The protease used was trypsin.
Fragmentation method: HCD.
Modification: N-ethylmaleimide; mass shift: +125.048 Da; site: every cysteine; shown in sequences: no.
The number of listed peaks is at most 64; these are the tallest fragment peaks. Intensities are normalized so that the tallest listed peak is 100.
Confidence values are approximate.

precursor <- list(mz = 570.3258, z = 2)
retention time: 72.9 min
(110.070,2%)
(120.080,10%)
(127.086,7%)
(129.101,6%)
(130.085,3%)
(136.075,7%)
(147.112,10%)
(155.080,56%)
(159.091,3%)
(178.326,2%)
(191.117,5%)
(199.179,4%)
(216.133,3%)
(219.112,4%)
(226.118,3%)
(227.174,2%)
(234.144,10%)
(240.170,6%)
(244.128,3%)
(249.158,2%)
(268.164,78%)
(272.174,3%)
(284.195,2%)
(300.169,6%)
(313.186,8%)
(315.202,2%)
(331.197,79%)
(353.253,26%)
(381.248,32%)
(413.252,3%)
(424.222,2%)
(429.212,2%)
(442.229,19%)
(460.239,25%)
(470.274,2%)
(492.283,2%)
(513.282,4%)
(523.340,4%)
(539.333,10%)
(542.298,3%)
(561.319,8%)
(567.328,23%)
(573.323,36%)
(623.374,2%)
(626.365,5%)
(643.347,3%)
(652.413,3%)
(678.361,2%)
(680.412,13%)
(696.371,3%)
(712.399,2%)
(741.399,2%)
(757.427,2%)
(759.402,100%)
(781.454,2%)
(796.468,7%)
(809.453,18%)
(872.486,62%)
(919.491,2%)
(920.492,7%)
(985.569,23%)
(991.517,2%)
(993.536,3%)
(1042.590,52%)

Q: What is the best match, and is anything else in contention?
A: PGLLWIEPSK 0.99

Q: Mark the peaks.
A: y6 at 759.402; y3 at 331.197; b3 at 268.164; y7 at 872.486; b2 at 155.080; y9 at 1042.590; y5 at 573.323; b4 at 381.248; a4 at 353.253; y4 at 460.239; b5 at 567.328; y8 at 985.569; y4-H2O at 442.229; b7 at 809.453; b6 at 680.412; a5 at 539.333; y2 at 234.144; y1 at 147.112; y3-H2O at 313.186; parent-H2O++ at 561.319; a2 at 127.086; int. LW at 300.169; a3 at 240.170; y1-H2O at 129.101; y9-NH3++ at 513.282; int. LL-CO at 199.179; y2-H2O at 216.133; int. LLW at 413.252; int. LWIE at 542.298; a6 at 652.413; int. LW-CO at 272.174; y1-NH3 at 130.085; b9 at 993.536; imm(W) at 159.091; int. WIE at 429.212; int. GLL at 284.195; a7 at 781.454; int. GLLW at 470.274; int. LL at 227.174

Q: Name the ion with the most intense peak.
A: Identity of m/z 759.402: y6 - the last 6 residues (WIEPSK), charge 1+.